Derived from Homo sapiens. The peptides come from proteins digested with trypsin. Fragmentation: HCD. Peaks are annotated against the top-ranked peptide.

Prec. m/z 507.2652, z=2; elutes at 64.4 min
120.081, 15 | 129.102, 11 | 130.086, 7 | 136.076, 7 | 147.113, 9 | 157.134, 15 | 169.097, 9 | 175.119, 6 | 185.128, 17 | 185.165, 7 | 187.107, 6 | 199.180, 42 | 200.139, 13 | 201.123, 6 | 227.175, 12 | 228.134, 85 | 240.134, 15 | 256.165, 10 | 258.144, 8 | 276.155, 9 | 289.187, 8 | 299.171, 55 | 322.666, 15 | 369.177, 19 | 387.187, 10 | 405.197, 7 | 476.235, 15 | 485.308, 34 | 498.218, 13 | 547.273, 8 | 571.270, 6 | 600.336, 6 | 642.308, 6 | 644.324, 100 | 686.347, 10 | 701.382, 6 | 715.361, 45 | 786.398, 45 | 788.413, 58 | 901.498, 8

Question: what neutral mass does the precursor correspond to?
Evaluating 2 × (m/z − 1.00728) gives 1012.516 Da.

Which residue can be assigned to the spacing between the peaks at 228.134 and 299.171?
With a residue mass of 71.037, alanine (A) matches the gap of 71.037.

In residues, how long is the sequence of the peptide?
10 amino acid residues.

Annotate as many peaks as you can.
147.113 y1, 276.155 y2, 405.197 y3, 476.235 y4, 547.273 y5, 644.324 y6, 322.666 y6(2+), 715.361 y7, 786.398 y8, 228.134 b2, 299.171 b3, 129.102 y1-H2O, 130.086 y1-NH3, 258.144 y2-H2O, 387.187 y3-H2O, 200.139 a2, 157.134 internal LA-CO, 169.097 internal AP, 185.128 internal LA, 240.134 internal AAP, 256.165 internal LAA, 369.177 internal PAAE, 498.218 internal PAAEE

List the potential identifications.
[+43.0058]-ALAAPAAEEK, firm, 99%